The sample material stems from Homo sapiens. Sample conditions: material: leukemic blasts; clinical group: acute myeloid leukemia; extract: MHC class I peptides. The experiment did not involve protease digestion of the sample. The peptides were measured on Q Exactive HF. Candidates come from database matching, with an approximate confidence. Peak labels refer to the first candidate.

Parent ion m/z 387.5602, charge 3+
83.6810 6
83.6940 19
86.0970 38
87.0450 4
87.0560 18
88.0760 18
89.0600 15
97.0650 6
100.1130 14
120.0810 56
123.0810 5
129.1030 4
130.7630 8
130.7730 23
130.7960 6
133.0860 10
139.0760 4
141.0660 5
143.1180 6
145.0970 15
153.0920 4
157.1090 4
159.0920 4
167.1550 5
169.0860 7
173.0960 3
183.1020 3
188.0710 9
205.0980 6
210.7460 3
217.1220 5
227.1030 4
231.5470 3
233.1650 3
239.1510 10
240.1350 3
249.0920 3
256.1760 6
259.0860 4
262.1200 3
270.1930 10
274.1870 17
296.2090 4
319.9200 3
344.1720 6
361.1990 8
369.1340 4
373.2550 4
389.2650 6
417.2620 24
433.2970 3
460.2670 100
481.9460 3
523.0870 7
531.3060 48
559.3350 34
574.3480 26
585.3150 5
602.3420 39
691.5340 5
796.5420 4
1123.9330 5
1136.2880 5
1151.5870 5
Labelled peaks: y1 205.0980, y2 361.1990, y3 460.2670, y4 559.3350, b2 270.1930, b3 417.2620, b4 531.3060, b5 602.3420, y2-17 344.1720, b5-17 585.3150, a3 389.2650, a5 574.3480, int. VR 256.1760, int. FN 262.1200, Imm-L/I 86.0970, Imm-N 87.0560, Imm-F 120.0810, Imm-W 159.0920
Leading candidate: RLFNAVVRW
ID confidence: 99%
Runners-up: none
Formula: C55H85N17O11
Mass error: -2.3 ppm
Explained intensity: 59%
Backbone bonds with an ion: 7 of 8
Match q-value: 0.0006
From protein: BTB/POZ domain-containing protein 2 (BTBD2, Q9BX70)
Location: 281-289
Order not shown by the fragments: R1-L2